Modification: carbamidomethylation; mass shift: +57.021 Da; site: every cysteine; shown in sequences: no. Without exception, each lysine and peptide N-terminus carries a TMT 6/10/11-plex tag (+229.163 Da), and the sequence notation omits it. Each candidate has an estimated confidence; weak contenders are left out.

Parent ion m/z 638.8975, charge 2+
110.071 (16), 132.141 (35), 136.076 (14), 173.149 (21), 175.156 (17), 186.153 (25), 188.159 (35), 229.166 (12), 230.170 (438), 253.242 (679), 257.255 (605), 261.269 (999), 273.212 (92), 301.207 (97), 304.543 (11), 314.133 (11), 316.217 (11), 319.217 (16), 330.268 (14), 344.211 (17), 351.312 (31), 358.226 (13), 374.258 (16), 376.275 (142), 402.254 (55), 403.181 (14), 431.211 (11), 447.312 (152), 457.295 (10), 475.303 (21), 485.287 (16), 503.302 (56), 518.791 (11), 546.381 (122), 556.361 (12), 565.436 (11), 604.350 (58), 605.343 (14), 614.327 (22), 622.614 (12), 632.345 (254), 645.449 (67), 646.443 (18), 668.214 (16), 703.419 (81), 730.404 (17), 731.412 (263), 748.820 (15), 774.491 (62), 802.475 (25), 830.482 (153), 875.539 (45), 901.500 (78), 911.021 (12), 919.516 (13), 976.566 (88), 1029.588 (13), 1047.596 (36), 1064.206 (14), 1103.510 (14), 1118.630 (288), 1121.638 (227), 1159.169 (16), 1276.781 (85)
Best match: ATTEVVAK
Confidence: 0.99
Calculated mass: 1275.7804 Da | Intensity explained: 39% | Bond coverage: 7 of 7 | From protein: Vacuolar protein sorting-associated protein 13A/C (MGAL_10B070249, A0A8B6GML2) | Residues: 1015-1022 | Protein's organism: Mytilus galloprovincialis | Measured neutral mass: 1275.780 Da | Stretches of unproven order: none
Fragment matches: 230.170 -> whole tag, 273.212 -> a1, 301.207 -> b1, 374.258 -> a2, 376.275 -> y1, 402.254 -> b2, 431.211 -> int(TTEV), 447.312 -> y2, 475.303 -> a3, 485.287 -> b3-H2O, 503.302 -> b3, 546.381 -> y3, 604.350 -> a4, 632.345 -> b4, 645.449 -> y4, 703.419 -> a5, 731.412 -> b5, 774.491 -> y5, 830.482 -> b6, 875.539 -> y6, 1276.781 -> p

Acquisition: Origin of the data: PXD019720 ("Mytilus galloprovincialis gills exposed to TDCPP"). Organism(s): Mytilus galloprovincialis. Sample details: run type: fraction series; material: gills; mixed conditions: control, solvent control (acetone) and TDCPP 10 µg/L at 7 and 28 days; extract: high pH reversed-phase peptide fraction; fraction: fraction 4. The proteins underwent trypsin digestion. Instrument for these spectra: LTQ Orbitrap Elite.